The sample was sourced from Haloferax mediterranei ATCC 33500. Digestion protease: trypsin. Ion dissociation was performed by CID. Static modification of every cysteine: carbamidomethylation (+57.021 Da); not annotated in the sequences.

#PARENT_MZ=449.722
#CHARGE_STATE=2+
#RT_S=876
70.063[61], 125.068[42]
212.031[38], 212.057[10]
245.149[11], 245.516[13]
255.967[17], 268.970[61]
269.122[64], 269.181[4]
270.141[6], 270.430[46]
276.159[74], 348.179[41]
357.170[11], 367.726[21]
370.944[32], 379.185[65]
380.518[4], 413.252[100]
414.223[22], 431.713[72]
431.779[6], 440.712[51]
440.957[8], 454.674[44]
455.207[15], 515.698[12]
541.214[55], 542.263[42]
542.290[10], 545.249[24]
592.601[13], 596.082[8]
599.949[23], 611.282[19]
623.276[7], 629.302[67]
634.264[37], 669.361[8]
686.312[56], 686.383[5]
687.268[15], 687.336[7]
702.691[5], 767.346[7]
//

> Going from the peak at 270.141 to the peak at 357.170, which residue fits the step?
The match is serine (S): gap 87.029, residue mass 87.032.

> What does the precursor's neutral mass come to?
897.429 Da, where the mass equals 2 times (m/z − 1.00728).

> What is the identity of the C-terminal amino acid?
R = arginine.

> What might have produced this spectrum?
[Formyl]-LAGSEHTR
Confidence: fairly high

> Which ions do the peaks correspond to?
y2 276.159 | y4 542.263 | y5 629.302 | y6 686.312 | y7^2 379.185 | b3 270.141 | b4 357.170 | b6 623.276 | y5-H2O 611.282 | precursor-H2O^2 440.712

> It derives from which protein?
ABC transporter substrate-binding protein (dppA, I3R0P6), residues 144 to 151.

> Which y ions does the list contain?
y2, y4, y5, y6 and y7.